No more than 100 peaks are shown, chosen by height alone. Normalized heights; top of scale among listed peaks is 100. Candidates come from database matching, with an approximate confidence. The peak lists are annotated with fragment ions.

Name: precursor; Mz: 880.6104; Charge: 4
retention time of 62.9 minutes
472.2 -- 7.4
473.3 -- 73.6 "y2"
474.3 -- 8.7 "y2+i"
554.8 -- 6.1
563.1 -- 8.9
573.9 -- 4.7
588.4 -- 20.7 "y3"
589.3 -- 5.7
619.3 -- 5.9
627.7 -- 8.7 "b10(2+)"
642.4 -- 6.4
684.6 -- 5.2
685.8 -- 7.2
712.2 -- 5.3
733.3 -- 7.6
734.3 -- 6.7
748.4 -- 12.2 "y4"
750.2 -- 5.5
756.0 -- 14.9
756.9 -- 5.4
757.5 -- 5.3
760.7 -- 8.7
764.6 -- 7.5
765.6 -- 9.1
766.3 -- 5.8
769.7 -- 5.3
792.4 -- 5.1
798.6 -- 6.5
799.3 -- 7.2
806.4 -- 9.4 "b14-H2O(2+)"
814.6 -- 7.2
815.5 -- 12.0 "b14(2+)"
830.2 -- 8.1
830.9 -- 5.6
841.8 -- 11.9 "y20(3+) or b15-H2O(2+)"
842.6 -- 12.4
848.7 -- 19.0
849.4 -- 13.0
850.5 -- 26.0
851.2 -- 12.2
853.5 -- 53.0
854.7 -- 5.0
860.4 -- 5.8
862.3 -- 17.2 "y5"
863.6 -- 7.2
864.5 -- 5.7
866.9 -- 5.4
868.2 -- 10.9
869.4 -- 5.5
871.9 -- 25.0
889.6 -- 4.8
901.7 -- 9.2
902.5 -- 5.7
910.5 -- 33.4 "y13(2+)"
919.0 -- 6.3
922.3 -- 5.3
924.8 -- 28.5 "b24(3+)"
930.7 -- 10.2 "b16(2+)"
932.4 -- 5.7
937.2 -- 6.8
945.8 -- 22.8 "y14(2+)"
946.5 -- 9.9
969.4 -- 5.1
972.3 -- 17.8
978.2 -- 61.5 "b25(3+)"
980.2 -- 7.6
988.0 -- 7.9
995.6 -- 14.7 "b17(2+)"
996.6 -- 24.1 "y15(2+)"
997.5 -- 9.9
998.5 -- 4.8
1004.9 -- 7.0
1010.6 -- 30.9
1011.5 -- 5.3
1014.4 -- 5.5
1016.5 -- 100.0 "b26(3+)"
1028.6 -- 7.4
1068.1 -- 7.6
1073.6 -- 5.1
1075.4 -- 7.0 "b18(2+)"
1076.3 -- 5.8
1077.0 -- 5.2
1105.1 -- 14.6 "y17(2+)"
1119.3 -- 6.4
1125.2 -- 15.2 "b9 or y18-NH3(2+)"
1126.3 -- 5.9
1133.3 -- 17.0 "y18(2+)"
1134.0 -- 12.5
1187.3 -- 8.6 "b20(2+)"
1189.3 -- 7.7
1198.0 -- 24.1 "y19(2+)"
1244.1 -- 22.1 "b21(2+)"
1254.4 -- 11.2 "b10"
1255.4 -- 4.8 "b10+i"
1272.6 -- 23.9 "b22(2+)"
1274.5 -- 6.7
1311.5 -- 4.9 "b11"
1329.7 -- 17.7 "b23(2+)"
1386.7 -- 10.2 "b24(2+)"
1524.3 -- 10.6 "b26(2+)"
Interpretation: C(cam)AHGYFNFQEGGC(cam)TAC(cam)EC(cam)SHLGNNC(cam)DPK(tmt) 0.99
Modifications: carbamidomethylation on C1, carbamidomethylation on C13, carbamidomethylation on C16, carbamidomethylation on C18, carbamidomethylation on C25 and a TMT 6/10/11-plex tag on K28 | Elemental formula: C141[13C]4H212N43[15N]O49S5 | Theoretical neutral mass: 3518.4158 Da | Precursor mass error: -0.9 ppm | Matched intensity: 52% | Bonds covered: 16 of 27 | Protein: Laminin subunit alpha-2 (LAMA2, P24043) | Residues: 999-1026 | Taxon: Homo sapiens | Measured neutral mass: 3518.412 Da | Residues whose order the peaks leave open: C1-Q9, G12-C13, S19-H20, P27-K28

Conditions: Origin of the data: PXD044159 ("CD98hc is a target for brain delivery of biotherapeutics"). Organism of origin: Homo sapiens. Proteolytic enzyme: trypsin. Fragmentation was carried out by CID, with Orbitrap Fusion as the instrument. Fragments were measured at unit resolution, so match them within 0.5 m/z.